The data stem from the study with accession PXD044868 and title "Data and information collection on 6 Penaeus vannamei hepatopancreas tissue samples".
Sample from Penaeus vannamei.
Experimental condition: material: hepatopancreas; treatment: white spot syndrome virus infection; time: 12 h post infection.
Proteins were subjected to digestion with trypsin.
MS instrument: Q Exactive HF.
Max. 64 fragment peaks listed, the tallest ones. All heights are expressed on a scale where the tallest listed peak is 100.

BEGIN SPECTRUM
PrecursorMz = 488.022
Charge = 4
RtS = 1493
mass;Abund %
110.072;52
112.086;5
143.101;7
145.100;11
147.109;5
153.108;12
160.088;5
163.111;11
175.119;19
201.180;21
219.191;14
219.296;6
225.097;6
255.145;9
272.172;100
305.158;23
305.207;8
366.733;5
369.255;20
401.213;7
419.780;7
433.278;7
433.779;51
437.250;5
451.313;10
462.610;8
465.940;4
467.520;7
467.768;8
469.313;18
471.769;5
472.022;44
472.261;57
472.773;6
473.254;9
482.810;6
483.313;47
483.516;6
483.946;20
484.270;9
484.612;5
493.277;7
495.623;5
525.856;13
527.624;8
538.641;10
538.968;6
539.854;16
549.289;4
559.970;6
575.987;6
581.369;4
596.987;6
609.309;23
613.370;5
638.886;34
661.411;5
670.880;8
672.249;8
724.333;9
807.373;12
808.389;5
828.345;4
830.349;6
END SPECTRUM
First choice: [iTRAQ8plex]-K[iTRAQ8plex]EVIM[Oxidation]DHAEPR (confidence 99%)
Modified residues: an iTRAQ 8-plex tag on the N-terminus, an iTRAQ 8-plex tag on K1 and oxidation on M5
Molecular formula: C70[13C]14H141N23[15N]2O25S
Calculated mass: 1948.0662 Da
Explained intensity: 53%
Cleavages seen: 10 of 10
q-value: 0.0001
Species: Penaeus vannamei
Residues whose order the peaks leave open: none
Peak identities:
  175.119 y1
  272.172 y2
  401.213 y3
  609.309 y5
  305.158 y5^2
  724.333 y6
  369.255 b1^2
  433.779 b2^2
  483.313 b3^2
  539.854 b4^2
  613.370 b5^2
  670.880 b6^2
  493.277 b7^3
  559.970 b9^3
  255.145 y2-NH3
  807.373 y7-CH4SO
  472.022 p-CH4SO^4
  483.516 p-H2O^4
  110.072 H immonium
  112.086 R-NH3 immonium